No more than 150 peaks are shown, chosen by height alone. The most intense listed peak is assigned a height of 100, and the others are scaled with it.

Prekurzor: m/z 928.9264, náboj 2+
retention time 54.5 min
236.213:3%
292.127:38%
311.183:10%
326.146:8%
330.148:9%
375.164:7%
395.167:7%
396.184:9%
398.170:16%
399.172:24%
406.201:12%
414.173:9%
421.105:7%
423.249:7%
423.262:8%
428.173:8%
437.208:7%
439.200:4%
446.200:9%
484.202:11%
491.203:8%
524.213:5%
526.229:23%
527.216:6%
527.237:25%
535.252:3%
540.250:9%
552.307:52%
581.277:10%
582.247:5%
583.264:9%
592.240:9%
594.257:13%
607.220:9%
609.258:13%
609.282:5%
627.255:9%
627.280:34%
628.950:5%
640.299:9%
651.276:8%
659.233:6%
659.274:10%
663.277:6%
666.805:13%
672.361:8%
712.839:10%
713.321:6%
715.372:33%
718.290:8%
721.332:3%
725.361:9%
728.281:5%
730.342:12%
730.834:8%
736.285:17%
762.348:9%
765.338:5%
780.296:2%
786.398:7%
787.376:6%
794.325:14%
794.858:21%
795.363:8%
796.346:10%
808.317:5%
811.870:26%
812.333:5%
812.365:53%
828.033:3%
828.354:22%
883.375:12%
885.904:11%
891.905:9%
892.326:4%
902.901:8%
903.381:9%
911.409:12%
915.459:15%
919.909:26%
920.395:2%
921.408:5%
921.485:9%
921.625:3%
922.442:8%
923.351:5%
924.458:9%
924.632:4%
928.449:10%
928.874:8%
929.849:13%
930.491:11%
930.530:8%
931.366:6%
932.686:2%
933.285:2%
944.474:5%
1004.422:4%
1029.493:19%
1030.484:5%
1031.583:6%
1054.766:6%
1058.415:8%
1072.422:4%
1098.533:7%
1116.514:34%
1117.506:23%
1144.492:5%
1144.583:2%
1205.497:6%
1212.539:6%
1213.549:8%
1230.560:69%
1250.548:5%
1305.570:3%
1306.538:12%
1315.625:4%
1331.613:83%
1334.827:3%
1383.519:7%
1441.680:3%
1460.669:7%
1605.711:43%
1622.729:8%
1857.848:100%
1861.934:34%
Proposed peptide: SFYQTNSDQAYELYK
Confidence: almost certain
Elemental formula: C84H117N19O29 | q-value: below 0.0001
Annotated peaks:
398.170 → b3
406.201 → internal-YEL
423.262 → y3
439.200 → internal-FYQ
526.229 → b4
540.250 → internal-FYQT
552.307 → y4
609.258 → b5-18
627.280 → b5
715.372 → y5
721.332 → y12-18^2
730.342 → y12^2
786.398 → y6
811.870 → y13^2
828.354 → b7
919.909 → precursor-18^2
920.395 → precursor-17^2
1029.493 → y8
1098.533 → y9-18
1116.514 → y9
1212.539 → y10-18
1213.549 → y10-17
1230.560 → y10
1331.613 → y11
1441.680 → y12-18
1605.711 → y13-17
1622.729 → y13

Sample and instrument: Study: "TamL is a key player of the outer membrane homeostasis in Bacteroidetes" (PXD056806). In terms of species, the sample is from Flavobacterium johnsoniae. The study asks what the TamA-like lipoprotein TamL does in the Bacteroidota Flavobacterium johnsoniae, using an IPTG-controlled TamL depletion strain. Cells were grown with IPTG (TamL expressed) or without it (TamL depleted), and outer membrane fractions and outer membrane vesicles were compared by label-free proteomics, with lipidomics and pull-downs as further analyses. The digest was prepared with trypsin. Spectra from timsTOF Pro.